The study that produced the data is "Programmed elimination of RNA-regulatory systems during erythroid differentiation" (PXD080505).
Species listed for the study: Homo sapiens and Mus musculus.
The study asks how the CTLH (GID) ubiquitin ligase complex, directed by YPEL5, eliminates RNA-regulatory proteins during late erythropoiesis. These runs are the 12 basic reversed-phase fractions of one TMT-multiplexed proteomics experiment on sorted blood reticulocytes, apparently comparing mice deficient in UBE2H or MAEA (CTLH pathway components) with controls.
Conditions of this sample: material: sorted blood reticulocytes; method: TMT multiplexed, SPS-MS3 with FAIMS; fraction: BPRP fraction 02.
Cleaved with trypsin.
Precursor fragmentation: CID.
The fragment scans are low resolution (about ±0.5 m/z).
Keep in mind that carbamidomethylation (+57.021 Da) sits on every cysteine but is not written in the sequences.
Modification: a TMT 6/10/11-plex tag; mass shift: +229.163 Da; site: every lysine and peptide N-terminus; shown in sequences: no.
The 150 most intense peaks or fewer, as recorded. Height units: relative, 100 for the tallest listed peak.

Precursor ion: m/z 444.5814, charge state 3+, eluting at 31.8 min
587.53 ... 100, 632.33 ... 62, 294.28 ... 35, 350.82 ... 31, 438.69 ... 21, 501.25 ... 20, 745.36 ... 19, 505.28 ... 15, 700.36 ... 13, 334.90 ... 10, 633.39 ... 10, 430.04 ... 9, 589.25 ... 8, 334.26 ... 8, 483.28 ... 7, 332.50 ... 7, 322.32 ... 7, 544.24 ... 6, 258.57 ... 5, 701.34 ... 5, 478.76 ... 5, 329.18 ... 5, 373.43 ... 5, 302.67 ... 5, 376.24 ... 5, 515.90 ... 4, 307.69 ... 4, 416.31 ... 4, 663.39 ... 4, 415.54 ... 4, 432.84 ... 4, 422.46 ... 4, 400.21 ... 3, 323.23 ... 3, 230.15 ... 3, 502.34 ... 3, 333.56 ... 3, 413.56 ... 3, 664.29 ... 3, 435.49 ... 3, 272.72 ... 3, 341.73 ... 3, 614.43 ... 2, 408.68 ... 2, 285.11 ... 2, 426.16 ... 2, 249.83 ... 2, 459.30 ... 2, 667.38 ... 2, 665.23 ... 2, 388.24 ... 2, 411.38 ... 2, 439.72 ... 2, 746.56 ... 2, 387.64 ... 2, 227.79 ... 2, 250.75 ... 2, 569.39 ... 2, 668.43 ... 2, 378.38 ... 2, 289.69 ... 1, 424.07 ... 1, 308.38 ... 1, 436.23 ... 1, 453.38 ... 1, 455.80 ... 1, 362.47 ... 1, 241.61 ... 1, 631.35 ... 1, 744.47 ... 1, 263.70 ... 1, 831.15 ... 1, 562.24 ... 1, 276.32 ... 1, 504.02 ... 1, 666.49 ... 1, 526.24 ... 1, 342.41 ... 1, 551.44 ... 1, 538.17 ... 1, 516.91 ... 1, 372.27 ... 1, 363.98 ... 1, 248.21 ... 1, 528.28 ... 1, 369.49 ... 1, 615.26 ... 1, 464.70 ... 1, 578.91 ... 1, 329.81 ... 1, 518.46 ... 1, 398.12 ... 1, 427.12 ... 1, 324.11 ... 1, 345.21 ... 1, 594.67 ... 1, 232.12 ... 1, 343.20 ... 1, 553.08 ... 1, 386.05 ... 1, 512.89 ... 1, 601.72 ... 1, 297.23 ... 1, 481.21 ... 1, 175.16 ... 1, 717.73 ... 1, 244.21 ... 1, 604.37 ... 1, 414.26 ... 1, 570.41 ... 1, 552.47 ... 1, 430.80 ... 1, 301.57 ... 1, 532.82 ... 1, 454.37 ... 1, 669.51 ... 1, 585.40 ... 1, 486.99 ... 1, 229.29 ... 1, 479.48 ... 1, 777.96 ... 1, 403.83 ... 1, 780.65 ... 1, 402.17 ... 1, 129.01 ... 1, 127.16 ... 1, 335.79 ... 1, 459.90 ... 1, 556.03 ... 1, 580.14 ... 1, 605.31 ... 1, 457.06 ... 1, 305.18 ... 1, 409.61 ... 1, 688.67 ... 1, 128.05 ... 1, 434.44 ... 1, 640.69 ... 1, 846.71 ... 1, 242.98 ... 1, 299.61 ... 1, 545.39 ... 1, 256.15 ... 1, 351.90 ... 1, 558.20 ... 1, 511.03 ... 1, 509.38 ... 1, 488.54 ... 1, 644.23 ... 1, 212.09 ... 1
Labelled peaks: 376.24 (y3 +SNR), 258.57 (y5 2+ +T(-h2o)G), 587.53 (y6 +A), 294.28 (y6 2+), 700.36 (y7 +L), 350.82 (y7 2+), 329.18 (b1 +V), 400.21 (b2 +A), 501.25 (b3 +T), 632.33 (b4 +M), 745.36 (b5 +L), 478.76 (b8 2+ +AT(-h2o)G), 483.28 (b3-H2O), 438.69 (precursor-H2O 3+), 633.39 (b4 iso1), 701.34 (y7 iso1), 746.56 (b5 iso1)
Top hit: VATMLAT(-h2o)GSNR (prob. 0.75); else VATMLATGS(-h2o)NR (prob. 0.05); else another sequence or form (prob. 0.20)
Source protein: Growth hormone-inducible transmembrane protein (Ghitm, Q91VC9)
Position in protein: 334-344
Species: Mus musculus